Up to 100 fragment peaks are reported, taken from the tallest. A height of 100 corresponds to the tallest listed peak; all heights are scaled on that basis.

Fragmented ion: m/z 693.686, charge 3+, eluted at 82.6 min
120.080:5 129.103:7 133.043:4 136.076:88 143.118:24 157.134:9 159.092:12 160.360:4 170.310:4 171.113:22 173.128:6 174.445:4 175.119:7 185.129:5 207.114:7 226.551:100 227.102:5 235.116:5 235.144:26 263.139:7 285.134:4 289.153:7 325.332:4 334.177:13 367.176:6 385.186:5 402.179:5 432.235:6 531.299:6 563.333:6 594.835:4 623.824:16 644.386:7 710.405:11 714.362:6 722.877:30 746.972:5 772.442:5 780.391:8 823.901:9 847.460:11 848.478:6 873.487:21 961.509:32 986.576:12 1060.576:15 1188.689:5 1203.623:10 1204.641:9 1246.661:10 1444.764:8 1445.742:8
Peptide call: VAYVSDPTWVNHFQIFR (confidence 0.99)
Modifications: none
Monoisotopic mass: 2078.0374 Da
Matched intensity: 58%
Bonds covered: 12 of 16
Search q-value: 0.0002
Ion assignments: y1 at 175.12; y4 at 563.33; y5 at 710.41; y6 at 847.46; y7 at 961.51; y8 at 1060.58; y9 at 1246.66; y9++ at 623.82; y11 at 1444.76; y11++ at 722.88; y12++ at 780.39; y13++ at 823.90; b2 at 171.11; b3 at 334.18; y11-NH3++ at 714.36; a2 at 143.12; internal YV-CO at 235.14; internal YV at 263.14; internal HF at 285.13; internal PTW-H2O at 367.18; internal PTW at 385.19; F immonium at 120.08; Y immonium at 136.08; W immonium at 159.09
Probable second peptide in the scan: ALGC[Carbamidomethyl]LTQLVWAR (2+, m/z 694.38): b2 at 185.13; b4 at 402.18; y3 at 432.24; y5 at 644.39; y8 at 986.58

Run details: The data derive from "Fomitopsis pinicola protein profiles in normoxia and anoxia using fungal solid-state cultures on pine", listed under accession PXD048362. Biological source: Fomitopsis pinicola. Protease: trypsin. Instrument: Orbitrap Exploris 480.